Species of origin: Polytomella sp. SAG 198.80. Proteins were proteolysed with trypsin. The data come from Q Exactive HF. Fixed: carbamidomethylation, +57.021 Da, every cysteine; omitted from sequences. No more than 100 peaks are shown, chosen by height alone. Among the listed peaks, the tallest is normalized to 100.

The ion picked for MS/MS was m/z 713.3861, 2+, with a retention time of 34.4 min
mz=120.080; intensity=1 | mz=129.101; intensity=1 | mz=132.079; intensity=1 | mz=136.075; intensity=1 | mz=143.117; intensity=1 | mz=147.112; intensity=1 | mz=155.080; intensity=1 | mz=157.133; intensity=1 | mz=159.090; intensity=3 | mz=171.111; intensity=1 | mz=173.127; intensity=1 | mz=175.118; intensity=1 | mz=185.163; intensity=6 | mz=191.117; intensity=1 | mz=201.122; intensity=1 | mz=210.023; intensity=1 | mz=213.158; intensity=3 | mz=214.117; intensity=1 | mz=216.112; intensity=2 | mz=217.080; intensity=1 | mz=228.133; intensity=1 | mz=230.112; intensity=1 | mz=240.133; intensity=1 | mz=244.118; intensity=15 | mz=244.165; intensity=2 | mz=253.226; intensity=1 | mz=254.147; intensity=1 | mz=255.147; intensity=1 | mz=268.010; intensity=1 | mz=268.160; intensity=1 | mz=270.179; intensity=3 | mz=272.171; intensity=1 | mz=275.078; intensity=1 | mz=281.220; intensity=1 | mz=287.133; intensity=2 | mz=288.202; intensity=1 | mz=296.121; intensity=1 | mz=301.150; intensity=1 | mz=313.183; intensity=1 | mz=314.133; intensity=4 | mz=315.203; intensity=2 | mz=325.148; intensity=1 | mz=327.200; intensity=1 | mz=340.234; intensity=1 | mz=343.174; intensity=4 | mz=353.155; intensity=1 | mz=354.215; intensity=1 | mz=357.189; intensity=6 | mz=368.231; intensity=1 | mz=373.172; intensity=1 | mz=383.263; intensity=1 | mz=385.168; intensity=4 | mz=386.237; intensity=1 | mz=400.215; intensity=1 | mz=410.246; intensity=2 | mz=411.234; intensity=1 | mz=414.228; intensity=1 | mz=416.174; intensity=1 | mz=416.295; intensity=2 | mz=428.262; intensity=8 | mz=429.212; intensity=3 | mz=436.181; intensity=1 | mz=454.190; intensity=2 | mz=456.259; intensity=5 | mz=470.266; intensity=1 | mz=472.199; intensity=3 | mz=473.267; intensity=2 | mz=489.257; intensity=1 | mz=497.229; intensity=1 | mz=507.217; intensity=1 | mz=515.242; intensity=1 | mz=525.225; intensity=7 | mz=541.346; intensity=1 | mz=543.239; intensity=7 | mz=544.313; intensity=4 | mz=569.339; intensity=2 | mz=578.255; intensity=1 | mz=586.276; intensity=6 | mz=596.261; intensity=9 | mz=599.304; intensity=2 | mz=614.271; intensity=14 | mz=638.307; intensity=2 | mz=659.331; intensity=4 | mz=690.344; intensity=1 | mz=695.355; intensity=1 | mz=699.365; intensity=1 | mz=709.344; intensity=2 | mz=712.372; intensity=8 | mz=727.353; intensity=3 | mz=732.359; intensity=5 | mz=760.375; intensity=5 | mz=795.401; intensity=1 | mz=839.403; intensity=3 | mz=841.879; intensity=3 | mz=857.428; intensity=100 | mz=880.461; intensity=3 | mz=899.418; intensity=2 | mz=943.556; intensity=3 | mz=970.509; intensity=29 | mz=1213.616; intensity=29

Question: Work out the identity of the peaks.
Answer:
147.112 y1
244.165 y2
315.203 y3
386.237 y4
473.267 y5
544.313 y6
659.331 y7
760.375 y8
857.428 y9
429.212 y9++
970.509 y10
1213.616 y12
213.158 b2
270.179 b3
456.259 b4
569.339 b5
129.101 y1-H2O
839.403 y9-H2O
185.163 a2
428.262 a4
541.346 a5
217.080 int TD
230.112 int ASA
240.133 int AAP
296.121 int PTD-H2O
301.150 int ASAA
314.133 int PTD
343.174 int VGW
357.189 int GWL
385.168 int PTDA
472.199 int PTDAS
543.239 int PTDASA
159.090 imm. W

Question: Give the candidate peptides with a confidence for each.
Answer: LVGWLPTDASAAPK (secure, 99%)

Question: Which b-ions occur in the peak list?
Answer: b2, b3, b4 and b5.